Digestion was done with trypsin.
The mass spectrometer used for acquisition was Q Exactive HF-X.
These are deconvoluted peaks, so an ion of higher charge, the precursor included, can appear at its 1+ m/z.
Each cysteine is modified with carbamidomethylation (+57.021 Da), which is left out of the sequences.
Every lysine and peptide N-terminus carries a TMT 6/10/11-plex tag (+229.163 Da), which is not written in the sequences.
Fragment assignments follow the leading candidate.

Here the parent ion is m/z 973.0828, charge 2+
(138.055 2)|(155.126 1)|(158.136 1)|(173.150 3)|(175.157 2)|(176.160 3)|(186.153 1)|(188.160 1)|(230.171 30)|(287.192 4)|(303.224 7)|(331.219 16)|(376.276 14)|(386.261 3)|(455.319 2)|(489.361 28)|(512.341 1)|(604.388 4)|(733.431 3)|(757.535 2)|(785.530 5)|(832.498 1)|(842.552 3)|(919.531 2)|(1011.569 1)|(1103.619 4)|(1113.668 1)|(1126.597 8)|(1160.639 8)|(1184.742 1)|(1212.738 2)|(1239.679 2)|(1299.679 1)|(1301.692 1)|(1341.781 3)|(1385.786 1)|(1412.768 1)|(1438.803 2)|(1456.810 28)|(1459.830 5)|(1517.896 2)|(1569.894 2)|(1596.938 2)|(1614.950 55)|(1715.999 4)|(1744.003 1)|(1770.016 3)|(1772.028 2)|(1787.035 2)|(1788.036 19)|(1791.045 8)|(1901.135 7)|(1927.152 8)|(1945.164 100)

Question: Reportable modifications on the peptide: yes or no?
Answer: None to report.

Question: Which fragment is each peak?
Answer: y1 at 376.276; y2 at 489.361; y3 at 604.388; y4 at 733.431; y5 at 832.498; y6 at 919.531; y8 at 1103.619; y9 at 1160.639; y10 at 1517.896; y11 at 1614.950; b1 at 331.219; b3 at 785.530; b4 at 842.552; b7 at 1113.668; b8 at 1212.738; b9 at 1341.781; b10 at 1456.810; b11 at 1569.894; y11-H2O at 1596.938; b10-H2O at 1438.803; a1 at 303.224; a3 at 757.535; a8 at 1184.742; p at 1945.164; int PK at 455.319; int PKG at 512.341; tag ion at 230.171

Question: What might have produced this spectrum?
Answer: TPKGPSSVEDIK (99%)